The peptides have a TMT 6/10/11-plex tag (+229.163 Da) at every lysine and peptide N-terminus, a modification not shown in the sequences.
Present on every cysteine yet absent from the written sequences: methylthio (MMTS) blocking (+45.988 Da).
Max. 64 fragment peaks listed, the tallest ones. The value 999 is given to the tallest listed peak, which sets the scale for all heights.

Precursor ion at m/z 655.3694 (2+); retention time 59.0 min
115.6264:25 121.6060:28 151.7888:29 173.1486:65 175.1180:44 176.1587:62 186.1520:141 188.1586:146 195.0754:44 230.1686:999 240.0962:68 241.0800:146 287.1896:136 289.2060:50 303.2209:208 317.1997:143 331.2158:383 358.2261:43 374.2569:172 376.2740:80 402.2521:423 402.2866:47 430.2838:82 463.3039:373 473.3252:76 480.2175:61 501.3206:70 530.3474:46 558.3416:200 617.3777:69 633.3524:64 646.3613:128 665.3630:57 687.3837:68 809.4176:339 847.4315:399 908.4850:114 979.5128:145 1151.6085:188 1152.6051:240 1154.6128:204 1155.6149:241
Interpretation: TAVGSSDSK [99%]
Modified residues: only the fixed ones
Calculated monoisotopic mass: 1308.7291 Da
Cleavages seen: 7 of 8
Neutral mass: 1308.724 Da
Ion assignments: cleaved tag 230.1686; b2+ 402.2521; b7+ 847.4315; b1+ 331.2158; y2+ 463.3039; y6+ 809.4176; a1+ 303.2209; b4+ 558.3416; a2+ 374.2569; y8+ 979.5128; parent-H2O++ 646.3613; y7+ 908.4850; y1+ 376.2740; a3+ 473.3252; b3+ 501.3206; y4+ 665.3630; a4+ 530.3474

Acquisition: The study covers Mus musculus and Rattus norvegicus. The digest was prepared with trypsin. Instrument of acquisition: Q Exactive HF.